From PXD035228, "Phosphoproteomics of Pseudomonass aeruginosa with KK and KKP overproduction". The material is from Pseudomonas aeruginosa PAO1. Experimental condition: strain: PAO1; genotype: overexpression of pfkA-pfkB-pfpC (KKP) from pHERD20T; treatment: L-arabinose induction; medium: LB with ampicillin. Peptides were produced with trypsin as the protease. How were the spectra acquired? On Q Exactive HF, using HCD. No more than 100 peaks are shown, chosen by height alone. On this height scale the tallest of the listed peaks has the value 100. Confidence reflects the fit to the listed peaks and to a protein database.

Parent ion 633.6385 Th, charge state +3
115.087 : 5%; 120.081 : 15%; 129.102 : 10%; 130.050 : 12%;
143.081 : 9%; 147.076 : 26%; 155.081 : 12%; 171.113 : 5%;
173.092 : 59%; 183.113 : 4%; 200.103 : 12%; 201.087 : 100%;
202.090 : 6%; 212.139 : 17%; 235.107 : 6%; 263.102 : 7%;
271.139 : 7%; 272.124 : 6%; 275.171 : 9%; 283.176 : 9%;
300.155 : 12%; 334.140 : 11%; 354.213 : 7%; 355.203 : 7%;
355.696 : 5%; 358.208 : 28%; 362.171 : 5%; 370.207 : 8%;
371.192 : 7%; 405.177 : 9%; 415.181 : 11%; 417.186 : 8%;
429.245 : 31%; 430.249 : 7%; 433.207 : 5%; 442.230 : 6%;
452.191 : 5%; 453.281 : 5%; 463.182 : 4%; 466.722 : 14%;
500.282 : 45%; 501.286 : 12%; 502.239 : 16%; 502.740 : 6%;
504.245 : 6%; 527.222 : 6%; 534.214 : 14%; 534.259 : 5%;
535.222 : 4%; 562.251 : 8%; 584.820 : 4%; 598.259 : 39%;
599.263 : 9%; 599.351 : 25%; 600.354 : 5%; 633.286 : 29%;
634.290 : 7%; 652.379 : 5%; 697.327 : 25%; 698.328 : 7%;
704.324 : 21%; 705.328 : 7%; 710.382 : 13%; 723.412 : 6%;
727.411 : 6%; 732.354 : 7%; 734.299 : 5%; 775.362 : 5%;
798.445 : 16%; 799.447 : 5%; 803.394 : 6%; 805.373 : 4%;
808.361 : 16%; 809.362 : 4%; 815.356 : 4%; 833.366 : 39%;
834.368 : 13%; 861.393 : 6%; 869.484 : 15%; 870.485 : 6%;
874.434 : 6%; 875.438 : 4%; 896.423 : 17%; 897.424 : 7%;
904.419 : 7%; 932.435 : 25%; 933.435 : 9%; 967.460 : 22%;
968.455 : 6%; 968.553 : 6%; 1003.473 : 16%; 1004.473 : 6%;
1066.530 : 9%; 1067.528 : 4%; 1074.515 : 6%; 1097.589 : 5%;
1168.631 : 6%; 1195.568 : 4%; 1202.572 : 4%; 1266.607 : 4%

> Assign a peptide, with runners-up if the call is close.
1) AEVDFAAEVAAQVAAT[+79.9663]KQ - secure, 99%

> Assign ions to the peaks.
int(AA-CO): 115.087
imm(F): 120.081
y(1)-NH3: 130.050
int(AA): 143.081
y(1): 147.076
int(VA): 171.113
a(2): 173.092
int(AQ): 200.103
b(2): 201.087
b(2) isotope: 202.090
int(DF-CO): 235.107
int(DF): 263.102
int(AAQ): 271.139
int(AAE): 272.124
y(2): 275.171
b(3): 300.155
int(DFA): 334.140
y(3)-H3PO4: 358.208
int(VDF): 362.171
int(VAAQ): 370.207
int(AAEV): 371.192
int(DFAA): 405.177
b(4): 415.181
y(4)-H3PO4: 429.245
y(4)-H3PO4 isotope: 430.249
int(VDFA): 433.207
int(AAT[+79.9663]K): 452.191
y(5)-H3PO4: 500.282
y(5)-H3PO4 isotope: 501.286
y(4): 527.222
a(5): 534.259
b(5): 562.251
y(12)-H3PO4^2+: 584.820
y(5): 598.259
y(5) isotope: 599.263
y(6)-H3PO4: 599.351
y(6)-H3PO4 isotope: 600.354
y(6): 697.327
y(6) isotope: 698.328
b(7): 704.324
b(7) isotope: 705.328
y(7)-H3PO4: 727.411
y(8)-H3PO4: 798.445
y(8)-H3PO4 isotope: 799.447
a(8): 805.373
y(7)-NH3: 808.361
y(7)-NH3 isotope: 809.362
b(8)-H2O: 815.356
b(8): 833.366
b(8) isotope: 834.368
y(9)-H3PO4: 869.484
y(9)-H3PO4 isotope: 870.485
y(8): 896.423
y(8) isotope: 897.424
b(9): 932.435
b(9) isotope: 933.435
y(9): 967.460
y(9) isotope: 968.455
y(10)-H3PO4: 968.553
b(10): 1003.473
b(10) isotope: 1004.473
y(10): 1066.530
y(10) isotope: 1067.528
b(11): 1074.515
y(11)-H3PO4: 1097.589
y(12)-H3PO4: 1168.631
y(11): 1195.568
b(12): 1202.572
y(12): 1266.607